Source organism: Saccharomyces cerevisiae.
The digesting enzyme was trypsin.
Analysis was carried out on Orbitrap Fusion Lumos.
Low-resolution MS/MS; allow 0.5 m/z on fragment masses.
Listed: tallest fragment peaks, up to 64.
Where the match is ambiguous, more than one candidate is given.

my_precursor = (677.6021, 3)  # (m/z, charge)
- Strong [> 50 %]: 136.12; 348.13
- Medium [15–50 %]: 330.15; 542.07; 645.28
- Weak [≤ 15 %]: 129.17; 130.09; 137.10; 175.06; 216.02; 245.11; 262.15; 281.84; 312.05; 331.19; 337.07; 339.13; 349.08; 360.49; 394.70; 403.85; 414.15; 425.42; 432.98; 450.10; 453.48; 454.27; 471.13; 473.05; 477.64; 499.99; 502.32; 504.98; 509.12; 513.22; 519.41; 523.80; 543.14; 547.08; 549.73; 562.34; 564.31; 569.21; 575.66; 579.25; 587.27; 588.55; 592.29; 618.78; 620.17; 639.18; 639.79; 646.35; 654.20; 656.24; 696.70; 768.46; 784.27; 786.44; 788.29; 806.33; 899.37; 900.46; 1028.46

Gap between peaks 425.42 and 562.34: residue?
A residue mass of 137.06, that of histidine (H), matches the observed gap of 136.92.

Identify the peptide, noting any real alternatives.
REDES(+79.97)GQDEVEDHYSR
Estimated probability: 99%

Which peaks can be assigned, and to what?
129.17 is a1, 136.12 is Y immonium, 175.06 is y1, 262.15 is y2, 281.84 is y4 2+, 425.42 is y3, 513.22 is b4-NH3, 562.34 is y4, 639.18 is y10 2+, 645.28 is parent-H3PO4 3+, 656.24 is b6-H3PO4, 784.27 is b7-H3PO4, 806.33 is y6, 899.37 is b8-H3PO4, 900.46 is b8-H3PO4 13C, 1028.46 is b9-H3PO4

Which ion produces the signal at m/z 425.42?
At m/z 425.42: y3, corresponding to the last 3 residues (YSR), charge 1+.

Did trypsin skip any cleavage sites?
1 missed: after R1.

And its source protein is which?
Protein GIS4 (GIS4, Q04233), residues 300 to 315.